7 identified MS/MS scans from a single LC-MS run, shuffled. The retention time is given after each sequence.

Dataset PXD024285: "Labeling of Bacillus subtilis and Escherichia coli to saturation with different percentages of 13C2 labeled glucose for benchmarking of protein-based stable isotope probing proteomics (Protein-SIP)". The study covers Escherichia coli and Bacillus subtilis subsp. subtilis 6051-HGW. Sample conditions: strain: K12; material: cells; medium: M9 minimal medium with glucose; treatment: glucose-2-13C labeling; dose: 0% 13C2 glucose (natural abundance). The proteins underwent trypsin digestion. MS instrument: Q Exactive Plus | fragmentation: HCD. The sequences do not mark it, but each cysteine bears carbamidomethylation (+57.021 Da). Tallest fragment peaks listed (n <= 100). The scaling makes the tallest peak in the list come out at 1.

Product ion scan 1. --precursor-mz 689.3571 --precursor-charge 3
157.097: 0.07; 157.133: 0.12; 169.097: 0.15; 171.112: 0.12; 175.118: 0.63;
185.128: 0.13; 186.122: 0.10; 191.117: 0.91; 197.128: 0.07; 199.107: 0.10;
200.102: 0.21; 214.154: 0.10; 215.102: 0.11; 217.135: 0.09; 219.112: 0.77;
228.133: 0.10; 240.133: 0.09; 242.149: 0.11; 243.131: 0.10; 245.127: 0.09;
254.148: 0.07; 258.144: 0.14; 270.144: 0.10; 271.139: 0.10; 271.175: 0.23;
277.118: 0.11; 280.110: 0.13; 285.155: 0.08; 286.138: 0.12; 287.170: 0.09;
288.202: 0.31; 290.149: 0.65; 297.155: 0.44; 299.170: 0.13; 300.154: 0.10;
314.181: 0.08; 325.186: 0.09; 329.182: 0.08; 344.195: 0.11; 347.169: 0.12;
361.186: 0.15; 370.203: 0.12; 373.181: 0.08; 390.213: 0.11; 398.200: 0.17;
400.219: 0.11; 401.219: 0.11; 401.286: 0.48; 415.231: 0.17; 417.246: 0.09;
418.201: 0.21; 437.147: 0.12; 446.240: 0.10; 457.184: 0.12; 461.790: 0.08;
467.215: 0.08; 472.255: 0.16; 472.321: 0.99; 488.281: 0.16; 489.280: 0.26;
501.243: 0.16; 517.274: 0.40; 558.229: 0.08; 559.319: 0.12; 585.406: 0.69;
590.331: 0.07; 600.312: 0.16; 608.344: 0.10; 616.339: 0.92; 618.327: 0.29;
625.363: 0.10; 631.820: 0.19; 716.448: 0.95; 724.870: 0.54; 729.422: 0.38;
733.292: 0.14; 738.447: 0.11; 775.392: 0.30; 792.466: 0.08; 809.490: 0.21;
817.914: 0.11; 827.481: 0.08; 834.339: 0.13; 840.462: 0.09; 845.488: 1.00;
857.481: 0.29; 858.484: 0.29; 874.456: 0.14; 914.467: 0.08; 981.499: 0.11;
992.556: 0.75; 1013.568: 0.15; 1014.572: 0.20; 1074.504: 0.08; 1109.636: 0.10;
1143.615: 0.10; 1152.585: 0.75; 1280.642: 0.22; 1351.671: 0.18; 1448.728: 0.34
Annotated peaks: 157.097 (internal-GV); 157.133 (internal-LA-28); 169.097 (internal-PA); 171.112 (internal-TP-28); 175.118 (y1); 185.128 (internal-LA); 191.117 (a2); 199.107 (internal-TP); 200.102 (internal-AQ); 219.112 (b2); 228.133 (internal-AGV); 240.133 (internal-GVT-18); 258.144 (internal-GVT); 270.144 (internal-TPA); 271.175 (y2-17); 277.118 (internal-FE); 288.202 (y2); 290.149 (b3); 297.155 (internal-PAQ); 299.170 (internal-AAGV); 329.182 (internal-AGVT); 347.169 (internal-FAAG); 361.186 (b4); 398.200 (internal-TPAQ); 401.286 (y3); 437.147 (internal-CFE); 457.184 (internal-PAQC); 472.321 (y4); 489.280 (a6); 517.274 (b6); 585.406 (y5); 590.331 (a7); 600.312 (b7-18); 618.327 (b7); 631.820 (y10-18^2+); 716.448 (y6); 724.870 (y12^2+); 733.292 (internal-PAQCFE); 775.392 (y13^2+); 827.481 (y7-18); 845.488 (y7); 914.467 (b10); 992.556 (y8); 1074.504 (b11); 1152.585 (y9); 1280.642 (y10); 1351.671 (y11); 1448.728 (y12)
Rank 1: AFAAGVTPAQCFEMLALIR
Assignment confidence: secure
Alternative assignments: n/a
Recorded at 124.2 min

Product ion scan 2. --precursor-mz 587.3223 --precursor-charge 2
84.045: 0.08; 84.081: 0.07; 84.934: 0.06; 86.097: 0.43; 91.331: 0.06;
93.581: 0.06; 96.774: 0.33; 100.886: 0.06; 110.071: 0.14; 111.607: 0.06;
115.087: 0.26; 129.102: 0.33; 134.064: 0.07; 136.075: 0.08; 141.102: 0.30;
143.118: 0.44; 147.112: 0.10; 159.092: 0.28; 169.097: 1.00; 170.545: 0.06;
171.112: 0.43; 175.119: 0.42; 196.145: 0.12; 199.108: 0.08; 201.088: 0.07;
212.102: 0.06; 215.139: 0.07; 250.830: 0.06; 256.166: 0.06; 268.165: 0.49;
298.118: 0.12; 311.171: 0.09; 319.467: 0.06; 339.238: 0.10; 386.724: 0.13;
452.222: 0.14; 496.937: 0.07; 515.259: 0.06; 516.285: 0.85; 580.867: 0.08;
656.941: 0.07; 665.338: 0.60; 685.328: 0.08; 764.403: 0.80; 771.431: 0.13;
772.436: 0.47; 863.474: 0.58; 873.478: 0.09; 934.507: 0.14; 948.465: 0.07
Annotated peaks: 115.087 (a2); 136.075 (immonium Y); 175.119 (y1); 268.165 (internal-PAV); 311.171 (b4); 452.222 (y3); 516.285 (y9^2+); 665.338 (y5); 764.403 (y6); 863.474 (y7); 934.507 (y8)
Rank 1: AAPAVVNVYNR
Assignment confidence: secure
Alternative assignments: n/a
Recorded at 64.3 min

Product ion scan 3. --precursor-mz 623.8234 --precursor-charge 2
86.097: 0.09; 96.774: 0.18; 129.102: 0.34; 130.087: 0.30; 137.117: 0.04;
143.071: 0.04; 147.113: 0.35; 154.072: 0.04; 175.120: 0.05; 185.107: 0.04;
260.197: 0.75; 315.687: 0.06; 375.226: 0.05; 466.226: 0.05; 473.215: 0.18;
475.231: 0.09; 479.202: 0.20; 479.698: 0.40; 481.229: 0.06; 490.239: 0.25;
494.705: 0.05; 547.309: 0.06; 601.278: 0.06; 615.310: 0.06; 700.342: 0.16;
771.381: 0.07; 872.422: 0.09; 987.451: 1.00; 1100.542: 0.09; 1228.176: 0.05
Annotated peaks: 86.097 (immonium L/I); 129.102 (y1-18); 130.087 (y1-17); 147.113 (y1); 260.197 (y2); 375.226 (y3); 473.215 (b4); 547.309 (y5); 601.278 (b5); 615.310 (prec-17^2+); 700.342 (b6); 771.381 (b7); 872.422 (b8); 987.451 (b9); 1100.542 (b10)
Rank 1: SRNDQVATDLK
Assignment confidence: secure
Alternative assignments: n/a
Recorded at 43.9 min

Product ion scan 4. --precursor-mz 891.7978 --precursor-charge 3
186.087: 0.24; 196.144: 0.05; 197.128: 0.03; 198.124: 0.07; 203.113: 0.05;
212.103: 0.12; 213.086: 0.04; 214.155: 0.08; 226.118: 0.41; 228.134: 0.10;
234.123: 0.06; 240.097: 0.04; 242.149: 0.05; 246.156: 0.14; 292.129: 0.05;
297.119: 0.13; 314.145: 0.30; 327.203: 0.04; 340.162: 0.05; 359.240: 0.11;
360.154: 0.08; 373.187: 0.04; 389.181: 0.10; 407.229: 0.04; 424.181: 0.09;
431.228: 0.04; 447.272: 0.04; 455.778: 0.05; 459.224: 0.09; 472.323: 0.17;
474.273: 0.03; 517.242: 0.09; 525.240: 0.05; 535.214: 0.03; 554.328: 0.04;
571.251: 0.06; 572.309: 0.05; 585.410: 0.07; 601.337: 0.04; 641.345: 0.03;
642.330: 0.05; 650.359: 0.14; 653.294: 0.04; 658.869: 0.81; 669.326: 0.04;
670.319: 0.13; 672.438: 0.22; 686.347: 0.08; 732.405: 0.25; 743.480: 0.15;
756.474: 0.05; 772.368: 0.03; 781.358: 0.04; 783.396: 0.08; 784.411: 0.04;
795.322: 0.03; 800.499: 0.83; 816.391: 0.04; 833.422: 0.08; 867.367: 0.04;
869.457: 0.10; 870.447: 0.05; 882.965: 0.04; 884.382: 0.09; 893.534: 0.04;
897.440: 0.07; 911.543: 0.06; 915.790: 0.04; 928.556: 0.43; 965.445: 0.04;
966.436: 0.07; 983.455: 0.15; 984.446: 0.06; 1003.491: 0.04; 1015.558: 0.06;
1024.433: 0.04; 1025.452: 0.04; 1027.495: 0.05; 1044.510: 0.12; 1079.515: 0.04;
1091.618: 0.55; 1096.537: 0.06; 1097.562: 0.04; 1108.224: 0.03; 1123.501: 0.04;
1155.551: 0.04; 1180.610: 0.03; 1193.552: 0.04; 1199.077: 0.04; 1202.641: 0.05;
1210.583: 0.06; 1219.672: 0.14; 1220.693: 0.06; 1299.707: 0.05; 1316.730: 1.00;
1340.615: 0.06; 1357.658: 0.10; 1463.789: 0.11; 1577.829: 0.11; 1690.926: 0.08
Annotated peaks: 186.087 (b2); 198.124 (internal-QP-28); 212.103 (internal-PN); 213.086 (internal-PD); 226.118 (internal-QP); 228.134 (internal-LN); 246.156 (y2); 292.129 (internal-QY); 297.119 (b3-17); 314.145 (b3); 327.203 (internal-VLN); 340.162 (internal-QPN); 359.240 (y3); 360.154 (internal-PDF); 373.187 (internal-FPQ); 389.181 (internal-PQY); 424.181 (internal-PNPD); 455.778 (y9-18^2+); 459.224 (internal-PDFV); 472.323 (y4); 474.273 (internal-FVLN); 517.242 (internal-PQYQ); 525.240 (b5); 571.251 (internal-PNPDF); 572.309 (internal-PDFVL); 585.410 (y5); 601.337 (y11-18^2+); 650.359 (y12-17^2+); 658.869 (y12^2+); 670.319 (internal-PNPDFV); 672.438 (y6); 686.347 (internal-PDFVLN); 732.405 (y13^2+); 743.480 (y7); 800.499 (y8); 867.367 (b8-17); 884.382 (b8); 928.556 (y9); 965.445 (b9-18); 966.436 (b9-17); 983.455 (b9); 1079.515 (b10-17); 1091.618 (y10); 1096.537 (b10); 1180.610 (y21^2+); 1193.552 (b11-17); 1202.641 (y11-17); 1210.583 (b11); 1219.672 (y11); 1299.707 (y12-17); 1316.730 (y12); 1340.615 (b12-17); 1357.658 (b12); 1463.789 (y13); 1577.829 (y14); 1690.926 (y15)
Rank 1: GQQPNPDFVLNFPQYQGASILLAR
Assignment confidence: secure
Alternative assignments: n/a
Recorded at 121.7 min

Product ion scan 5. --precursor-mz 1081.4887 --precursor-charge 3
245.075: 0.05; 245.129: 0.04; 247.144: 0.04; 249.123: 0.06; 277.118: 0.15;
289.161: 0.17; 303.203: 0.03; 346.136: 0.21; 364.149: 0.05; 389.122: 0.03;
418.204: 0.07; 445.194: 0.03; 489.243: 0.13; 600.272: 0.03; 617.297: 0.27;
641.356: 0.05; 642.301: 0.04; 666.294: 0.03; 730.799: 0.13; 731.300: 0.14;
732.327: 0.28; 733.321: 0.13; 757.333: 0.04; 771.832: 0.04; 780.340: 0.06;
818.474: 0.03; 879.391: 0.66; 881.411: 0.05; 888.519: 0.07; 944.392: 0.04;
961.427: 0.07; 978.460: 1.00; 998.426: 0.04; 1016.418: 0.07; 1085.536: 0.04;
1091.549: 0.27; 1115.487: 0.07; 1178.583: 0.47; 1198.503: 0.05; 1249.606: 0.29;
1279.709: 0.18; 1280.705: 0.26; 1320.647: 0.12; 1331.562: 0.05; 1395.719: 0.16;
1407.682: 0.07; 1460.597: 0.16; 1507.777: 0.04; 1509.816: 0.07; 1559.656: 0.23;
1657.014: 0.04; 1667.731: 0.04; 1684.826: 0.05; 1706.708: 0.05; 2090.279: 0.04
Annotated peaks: 245.075 (internal-DE); 245.129 (y4^2+); 247.144 (internal-VF); 249.123 (a2); 277.118 (b2); 289.161 (y2); 364.149 (a3); 418.204 (y3); 445.194 (internal-EVTD); 489.243 (y4); 600.272 (y5-17); 617.297 (y5); 642.301 (b5); 666.294 (b12^2+); 730.799 (b13^2+); 731.300 (b13^2+ isotope); 732.327 (y6); 780.340 (b14^2+); 879.391 (y7); 961.427 (y8-17); 978.460 (y8); 1016.418 (b9); 1091.549 (y9); 1115.487 (b10); 1178.583 (y10); 1198.503 (b11-18); 1249.606 (y11); 1320.647 (y12); 1331.562 (b12); 1407.682 (y13); 1460.597 (b13); 1559.656 (b14); 1706.708 (b15)
Rank 1: EFDLHGGMEVTDEVFESAASIVFDQAENR
Assignment confidence: secure
Alternative assignments: n/a
Recorded at 126.9 min

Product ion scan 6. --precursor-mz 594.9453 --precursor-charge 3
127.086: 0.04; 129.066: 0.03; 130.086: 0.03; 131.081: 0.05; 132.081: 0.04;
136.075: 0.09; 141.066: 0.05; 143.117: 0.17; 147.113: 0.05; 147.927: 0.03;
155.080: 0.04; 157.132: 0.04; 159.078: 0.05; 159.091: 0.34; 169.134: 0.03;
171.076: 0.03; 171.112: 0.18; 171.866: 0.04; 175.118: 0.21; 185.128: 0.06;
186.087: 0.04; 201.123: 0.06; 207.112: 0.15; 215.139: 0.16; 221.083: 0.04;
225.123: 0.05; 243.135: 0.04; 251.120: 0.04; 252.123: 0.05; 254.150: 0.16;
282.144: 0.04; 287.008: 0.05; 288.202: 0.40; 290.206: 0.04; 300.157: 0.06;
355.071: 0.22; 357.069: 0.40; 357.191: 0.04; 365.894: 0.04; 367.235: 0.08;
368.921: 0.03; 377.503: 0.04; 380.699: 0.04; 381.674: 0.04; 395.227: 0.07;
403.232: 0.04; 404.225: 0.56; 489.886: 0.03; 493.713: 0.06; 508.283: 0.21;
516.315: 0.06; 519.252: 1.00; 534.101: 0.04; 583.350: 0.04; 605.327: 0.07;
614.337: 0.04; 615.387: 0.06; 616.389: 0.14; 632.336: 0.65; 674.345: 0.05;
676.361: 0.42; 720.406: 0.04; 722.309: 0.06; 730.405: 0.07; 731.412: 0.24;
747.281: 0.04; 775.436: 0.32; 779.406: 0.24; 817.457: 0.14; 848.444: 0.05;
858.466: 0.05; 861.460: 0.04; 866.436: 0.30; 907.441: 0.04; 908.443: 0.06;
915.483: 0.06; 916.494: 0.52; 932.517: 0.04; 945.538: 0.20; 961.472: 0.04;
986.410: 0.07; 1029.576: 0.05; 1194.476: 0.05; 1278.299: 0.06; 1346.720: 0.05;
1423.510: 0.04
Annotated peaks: 143.117 (a2); 159.091 (immonium W); 171.112 (b2); 175.118 (y1); 357.191 (b3); 404.225 (y4); 519.252 (y5); 632.336 (y6); 779.406 (y7); 866.436 (y8); 986.410 (b10-18)
Rank 1: VAWCTGGGQSFIDSAAR
Assignment confidence: secure
Alternative assignments: n/a
Likely interfering peptide: GTLGQDVIDIR/2 at m/z 593.82, with 159.078 (b2); 288.202 (y2); 403.232 (y3); 516.315 (y4); 730.405 (y6); 858.466 (y7); 915.483 (y8)
Recorded at 85.7 min

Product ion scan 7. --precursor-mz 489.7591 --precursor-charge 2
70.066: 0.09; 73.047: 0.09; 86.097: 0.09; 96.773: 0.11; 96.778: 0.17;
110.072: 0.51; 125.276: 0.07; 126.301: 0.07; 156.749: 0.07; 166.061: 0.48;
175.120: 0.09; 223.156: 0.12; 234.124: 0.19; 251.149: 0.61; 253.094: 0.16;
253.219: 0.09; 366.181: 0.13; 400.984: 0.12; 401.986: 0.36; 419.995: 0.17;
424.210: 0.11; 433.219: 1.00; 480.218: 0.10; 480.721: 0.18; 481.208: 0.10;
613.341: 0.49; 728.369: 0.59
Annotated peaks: 70.066 (immonium P); 86.097 (immonium L/I); 110.072 (immonium H); 175.120 (y1); 223.156 (a2); 251.149 (b2); 253.094 (internal-HD); 366.181 (b3); 424.210 (y8-18^2+); 433.219 (y8^2+); 613.341 (y6); 728.369 (y7)
Rank 1: IHDGPAVNR
Assignment confidence: secure
Alternative assignments: n/a
Recorded at 38.6 min